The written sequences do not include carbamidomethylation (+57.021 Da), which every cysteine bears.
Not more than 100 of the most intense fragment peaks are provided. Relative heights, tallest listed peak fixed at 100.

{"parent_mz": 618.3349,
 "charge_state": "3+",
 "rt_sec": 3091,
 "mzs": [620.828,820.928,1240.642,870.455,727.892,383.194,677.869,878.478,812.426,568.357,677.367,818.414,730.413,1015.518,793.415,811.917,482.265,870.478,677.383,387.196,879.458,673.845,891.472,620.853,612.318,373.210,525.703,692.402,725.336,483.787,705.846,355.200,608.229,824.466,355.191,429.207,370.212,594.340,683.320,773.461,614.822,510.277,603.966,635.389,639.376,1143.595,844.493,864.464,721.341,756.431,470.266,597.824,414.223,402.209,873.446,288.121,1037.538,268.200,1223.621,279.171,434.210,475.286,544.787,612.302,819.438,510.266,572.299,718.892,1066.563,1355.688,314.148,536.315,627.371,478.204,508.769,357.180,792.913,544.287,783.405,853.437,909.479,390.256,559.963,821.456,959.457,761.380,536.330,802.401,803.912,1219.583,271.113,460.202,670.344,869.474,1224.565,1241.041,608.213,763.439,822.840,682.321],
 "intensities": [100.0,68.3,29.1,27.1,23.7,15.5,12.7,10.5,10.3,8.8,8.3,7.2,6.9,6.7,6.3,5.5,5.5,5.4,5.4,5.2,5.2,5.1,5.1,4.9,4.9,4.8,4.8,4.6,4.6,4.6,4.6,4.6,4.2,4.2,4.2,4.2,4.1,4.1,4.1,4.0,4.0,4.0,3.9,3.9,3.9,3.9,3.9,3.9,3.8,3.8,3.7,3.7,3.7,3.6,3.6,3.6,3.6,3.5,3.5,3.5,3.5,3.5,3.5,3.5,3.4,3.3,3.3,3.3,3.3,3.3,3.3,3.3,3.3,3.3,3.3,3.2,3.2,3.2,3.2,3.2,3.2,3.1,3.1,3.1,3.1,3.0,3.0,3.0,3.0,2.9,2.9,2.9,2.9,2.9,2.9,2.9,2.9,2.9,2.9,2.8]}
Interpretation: IVGETIPGAHDQVIFTR
Assignment confidence: confident, 99%
Not ruled out: none found
Mods: none | Calculated mass: 1851.9843 Da | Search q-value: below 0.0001 | Neutral mass: 1851.983 Da | Stretches of unproven order: G3-E4, G8-A9, I14-R17
Fragment ions: 536.315 is y4 | 635.389 is y5 | 763.439 is y6 | 878.478 is y7 | 1015.518 is y8 | 1143.595 is y10 | 572.299 is y10++ | 1240.642 is y11 | 620.828 is y11++ | 677.367 is y12++ | 727.892 is y13++ | 820.928 is y15++ | 870.455 is y16++ | 1223.621 is y11-NH3 | 612.318 is y11-NH3++ | 718.892 is y13-H2O++ | 783.405 is y14-H2O++ | 811.917 is y15-H2O++ | 812.426 is y15-NH3++ | 482.265 is b5-H2O | 692.402 is b7-H2O | 288.121 is internal GET | 478.204 is internal PGAHD | 677.869 is y12++ 13C

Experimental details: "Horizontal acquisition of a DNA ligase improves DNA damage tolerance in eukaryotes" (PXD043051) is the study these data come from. The biological material was derived from Adineta vaga. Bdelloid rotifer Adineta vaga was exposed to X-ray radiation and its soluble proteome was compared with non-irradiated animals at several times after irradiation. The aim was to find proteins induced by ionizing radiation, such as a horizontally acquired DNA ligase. Recorded for this sample: material: whole animal soluble protein extract. The digest was prepared with trypsin. Run on timsTOF Pro.